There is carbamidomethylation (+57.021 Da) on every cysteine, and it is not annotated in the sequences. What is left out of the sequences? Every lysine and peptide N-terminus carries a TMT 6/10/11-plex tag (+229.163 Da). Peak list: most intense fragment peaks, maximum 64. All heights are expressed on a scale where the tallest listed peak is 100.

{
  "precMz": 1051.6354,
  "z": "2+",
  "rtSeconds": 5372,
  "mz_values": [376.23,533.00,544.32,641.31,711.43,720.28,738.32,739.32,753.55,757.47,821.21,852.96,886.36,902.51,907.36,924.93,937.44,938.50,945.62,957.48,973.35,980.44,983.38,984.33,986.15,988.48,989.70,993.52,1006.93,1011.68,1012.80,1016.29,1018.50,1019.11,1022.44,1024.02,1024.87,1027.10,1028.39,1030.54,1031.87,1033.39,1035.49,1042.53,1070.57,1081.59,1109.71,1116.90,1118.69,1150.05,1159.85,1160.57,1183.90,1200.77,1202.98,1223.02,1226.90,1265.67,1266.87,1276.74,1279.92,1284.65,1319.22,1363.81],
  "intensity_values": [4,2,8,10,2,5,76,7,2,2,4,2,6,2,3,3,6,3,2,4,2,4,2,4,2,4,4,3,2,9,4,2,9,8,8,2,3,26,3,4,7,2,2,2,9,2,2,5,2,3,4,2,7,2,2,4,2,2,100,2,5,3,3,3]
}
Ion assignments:
376.23 → y1 +K
544.32 → y3 +PA
641.31 → y4 +P
738.32 → y5 +P
757.47 → b3 +GKL
886.36 → b4 +E
957.48 → b5 +A
1070.57 → b6 +I
720.28 → y5-H2O
1118.69 → y9-H3PO4
1266.87 → b8-H3PO4
1363.81 → b9-H3PO4
Possible peptides:
* GKLEAIIT[Phospho]PPPAK (almost certain, 99%)
Molecular formula: C86[13C]12H168N18[15N]3O26P
Theoretical neutral mass: 2101.2521 Da
Error: +2.0 ppm
Matched intensity: 53%
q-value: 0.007
Source protein: Core histone macro-H2A.1 (MACROH2A1, O75367)
Protein's organism: Homo sapiens
Order not shown by the fragments: G1-L3, I7-T8, P11-A12

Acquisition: Species of origin: Homo sapiens. Conditions of this sample: strain: HEK293T; material: cells; extract: phosphopeptide enrichment (Fe-NTA); fraction: 1. Digestion enzyme: trypsin. For these measurements the instrument was Orbitrap Fusion Lumos and fragmentation was done by CID. Fragment tolerance: 0.5 m/z.